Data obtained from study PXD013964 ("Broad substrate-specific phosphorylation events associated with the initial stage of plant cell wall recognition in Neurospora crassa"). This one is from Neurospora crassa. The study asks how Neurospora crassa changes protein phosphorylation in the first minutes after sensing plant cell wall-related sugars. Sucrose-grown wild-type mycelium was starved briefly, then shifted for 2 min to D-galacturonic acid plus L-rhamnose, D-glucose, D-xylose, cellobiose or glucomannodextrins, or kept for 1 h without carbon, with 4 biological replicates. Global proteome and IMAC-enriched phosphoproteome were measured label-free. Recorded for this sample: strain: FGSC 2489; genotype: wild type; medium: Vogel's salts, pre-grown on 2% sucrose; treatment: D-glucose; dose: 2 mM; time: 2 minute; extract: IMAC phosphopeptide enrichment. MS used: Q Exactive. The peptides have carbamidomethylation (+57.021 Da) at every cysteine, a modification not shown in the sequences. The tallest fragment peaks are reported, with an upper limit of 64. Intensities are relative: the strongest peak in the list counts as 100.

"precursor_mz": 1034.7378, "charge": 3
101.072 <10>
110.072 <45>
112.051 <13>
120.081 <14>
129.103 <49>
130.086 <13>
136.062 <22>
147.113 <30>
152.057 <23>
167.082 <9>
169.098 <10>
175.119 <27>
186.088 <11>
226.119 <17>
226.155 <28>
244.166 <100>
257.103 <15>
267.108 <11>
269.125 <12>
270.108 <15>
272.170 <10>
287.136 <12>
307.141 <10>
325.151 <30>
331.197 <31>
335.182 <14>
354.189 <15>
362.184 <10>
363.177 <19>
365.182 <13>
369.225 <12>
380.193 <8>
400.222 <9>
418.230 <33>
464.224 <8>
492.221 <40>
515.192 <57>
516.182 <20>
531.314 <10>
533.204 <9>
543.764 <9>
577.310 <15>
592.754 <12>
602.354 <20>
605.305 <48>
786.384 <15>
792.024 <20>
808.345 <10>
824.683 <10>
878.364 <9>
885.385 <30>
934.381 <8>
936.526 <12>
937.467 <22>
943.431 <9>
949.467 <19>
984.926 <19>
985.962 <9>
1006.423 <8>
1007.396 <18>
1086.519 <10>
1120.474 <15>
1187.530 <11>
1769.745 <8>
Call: unidentified
Neutral mass: 3101.192 Da